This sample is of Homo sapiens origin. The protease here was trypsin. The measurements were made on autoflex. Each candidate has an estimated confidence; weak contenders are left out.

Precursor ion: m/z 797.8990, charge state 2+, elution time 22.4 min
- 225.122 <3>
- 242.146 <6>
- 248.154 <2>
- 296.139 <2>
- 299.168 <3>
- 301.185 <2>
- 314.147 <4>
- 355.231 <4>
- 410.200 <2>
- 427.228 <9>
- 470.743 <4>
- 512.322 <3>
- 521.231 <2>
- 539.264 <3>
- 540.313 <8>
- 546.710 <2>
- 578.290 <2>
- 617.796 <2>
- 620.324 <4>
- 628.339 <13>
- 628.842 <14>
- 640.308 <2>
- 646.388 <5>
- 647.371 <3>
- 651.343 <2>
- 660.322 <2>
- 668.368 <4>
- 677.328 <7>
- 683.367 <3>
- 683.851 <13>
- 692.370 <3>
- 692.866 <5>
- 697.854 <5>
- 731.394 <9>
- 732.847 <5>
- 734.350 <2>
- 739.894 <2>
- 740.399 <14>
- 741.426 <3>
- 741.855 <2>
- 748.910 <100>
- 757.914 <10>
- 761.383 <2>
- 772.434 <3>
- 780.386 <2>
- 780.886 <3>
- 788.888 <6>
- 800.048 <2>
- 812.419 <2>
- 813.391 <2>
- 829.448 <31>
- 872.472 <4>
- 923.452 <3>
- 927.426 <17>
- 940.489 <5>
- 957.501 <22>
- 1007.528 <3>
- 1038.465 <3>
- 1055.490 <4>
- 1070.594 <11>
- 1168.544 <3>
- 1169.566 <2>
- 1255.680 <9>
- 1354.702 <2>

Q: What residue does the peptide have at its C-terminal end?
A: It is lysine (K).

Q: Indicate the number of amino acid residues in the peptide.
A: 14 residues in total.

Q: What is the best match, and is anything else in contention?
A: LQGQLQGGS[Phospho]REITK
Estimated probability: 0.95

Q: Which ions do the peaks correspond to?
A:
m/z 225.122: b2-NH3
m/z 242.146: b2
m/z 299.168: b3
m/z 314.147: internal QGQ
m/z 410.200: b4-NH3
m/z 427.228: b4
m/z 540.313: b5
m/z 628.339: y12-H3PO4^2
m/z 628.842: y12-H3PO4^2+i
m/z 640.308: y11-NH3^2
m/z 646.388: y5
m/z 651.343: b6-NH3
m/z 668.368: b6
m/z 677.328: y12^2
m/z 692.370: y13-H3PO4^2
m/z 692.866: y13-H3PO4^2+i
m/z 732.847: y13-NH3^2
m/z 748.910: parent-H3PO4^2
m/z 772.434: y7-H3PO4
m/z 788.888: parent-H2O^2
m/z 813.391: y6
m/z 829.448: y8-H3PO4
m/z 927.426: y8
m/z 957.501: y9-H3PO4
m/z 1007.528: b10-H3PO4
m/z 1038.465: y9-NH3
m/z 1055.490: y9
m/z 1070.594: y10-H3PO4
m/z 1255.680: y12-H3PO4

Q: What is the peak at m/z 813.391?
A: Peak m/z 813.391 -> y6: the last 6 residues (SREITK), charge 1+.

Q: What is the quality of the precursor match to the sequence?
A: Calculated m/z 797.9011 implies an error of -2.6 ppm.

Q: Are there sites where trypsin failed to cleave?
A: Total missed: 1 (after R10).

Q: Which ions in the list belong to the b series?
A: b2, b3, b4, b5 and b6.